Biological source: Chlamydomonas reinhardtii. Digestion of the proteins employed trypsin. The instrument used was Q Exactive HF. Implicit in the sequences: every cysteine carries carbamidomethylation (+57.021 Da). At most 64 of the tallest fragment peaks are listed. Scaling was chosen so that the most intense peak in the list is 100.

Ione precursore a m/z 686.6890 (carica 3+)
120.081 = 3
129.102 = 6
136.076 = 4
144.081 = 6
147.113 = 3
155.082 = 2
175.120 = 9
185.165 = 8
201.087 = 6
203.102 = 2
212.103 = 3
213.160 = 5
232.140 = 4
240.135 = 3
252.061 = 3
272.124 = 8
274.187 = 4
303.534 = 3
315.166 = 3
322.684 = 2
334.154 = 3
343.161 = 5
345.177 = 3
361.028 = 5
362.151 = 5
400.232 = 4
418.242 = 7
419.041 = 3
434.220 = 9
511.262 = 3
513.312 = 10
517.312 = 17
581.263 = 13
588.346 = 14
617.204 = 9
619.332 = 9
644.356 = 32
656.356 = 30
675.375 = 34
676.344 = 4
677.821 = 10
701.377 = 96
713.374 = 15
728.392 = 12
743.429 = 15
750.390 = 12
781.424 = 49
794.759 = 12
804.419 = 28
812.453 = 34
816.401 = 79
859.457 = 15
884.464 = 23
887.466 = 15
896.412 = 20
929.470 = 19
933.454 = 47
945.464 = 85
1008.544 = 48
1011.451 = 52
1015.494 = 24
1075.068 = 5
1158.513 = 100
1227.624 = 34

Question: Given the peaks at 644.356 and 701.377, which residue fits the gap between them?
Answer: That is a gap of 57.021, so it matches glycine (G) (residue mass 57.021).

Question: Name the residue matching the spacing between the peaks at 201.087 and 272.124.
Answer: A difference of 71.037 is observed; it matches alanine (A), residue mass 71.037.

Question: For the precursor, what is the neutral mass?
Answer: The value is 2057.045 Da, the product of (m/z − 1.00728) and 3.

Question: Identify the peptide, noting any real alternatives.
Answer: AEAAIKEVVTTEDGPLCVR
Est. probability: 99%

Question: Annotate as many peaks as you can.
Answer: 175.120: y1, 201.087: b2, 272.124: b3, 274.187: y2, 315.166: a4, 322.684: y5++, 343.161: b4, 434.220: y3, 644.356: y5, 701.377: y6, 713.374: b7, 804.419: b16-NH3++, 812.453: b8, 816.401: y7

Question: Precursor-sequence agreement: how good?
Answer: The calculated m/z comes out at 686.6894, for an error of -0.6 ppm.

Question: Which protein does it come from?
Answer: Plant heme peroxidase family profile domain-containing protein (CHLRE_05g233900v5, A8JG56), residues 89 to 107.

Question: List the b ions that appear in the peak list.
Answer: b2, b3, b4, b7 and b8.